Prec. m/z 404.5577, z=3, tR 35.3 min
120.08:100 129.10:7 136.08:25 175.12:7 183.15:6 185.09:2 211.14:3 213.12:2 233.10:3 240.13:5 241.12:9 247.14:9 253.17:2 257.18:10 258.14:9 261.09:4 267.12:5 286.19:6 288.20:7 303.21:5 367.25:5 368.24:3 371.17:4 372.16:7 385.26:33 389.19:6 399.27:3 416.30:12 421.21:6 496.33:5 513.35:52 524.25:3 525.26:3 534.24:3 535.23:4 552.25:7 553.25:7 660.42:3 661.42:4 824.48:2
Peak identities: 120.08 imm F; 129.10 y1-H2O; 136.08 imm Y; 183.15 int PI-CO; 211.14 int PI; 233.10 int EM-CO; 240.13 b2-H2O; 241.12 b2-NH3; 257.18 y4(2+); 258.14 b2; 261.09 int EM; 286.19 y2-NH3; 303.21 y2; 367.25 int PIR; 371.17 b3-H2O; 372.16 b3-NH3; 389.19 b3; 399.27 y3-NH3; 416.30 y3; 496.33 y4-NH3; 513.35 y4; 524.25 a4; 534.24 b4-H2O; 552.25 b4; 660.42 y5
Candidates, best first:
1) KEMYFPIRK	secure, 99%
Molecular formula: C57H90N14O13S | Calculated mass: 1210.6533 Da | Matched intensity: 76% | Cleavages seen: 6 of 8 | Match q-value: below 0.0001 | Precursor neutral mass: 1210.651 Da | Order not fixed by the main ion series: K1-E2, R8-K9

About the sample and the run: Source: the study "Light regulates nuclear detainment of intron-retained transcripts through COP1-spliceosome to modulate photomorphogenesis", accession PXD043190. Taxonomy: Arabidopsis thaliana. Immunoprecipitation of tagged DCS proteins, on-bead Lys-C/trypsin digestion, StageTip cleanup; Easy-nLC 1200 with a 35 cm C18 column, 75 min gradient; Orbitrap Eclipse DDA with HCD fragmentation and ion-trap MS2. Experimental condition: genotype: DCS1 overexpression (YFP tag); treatment: immunoprecipitation bait DCS1 (YFP tag). Proteolysis: trypsin. Fragmentation = HCD.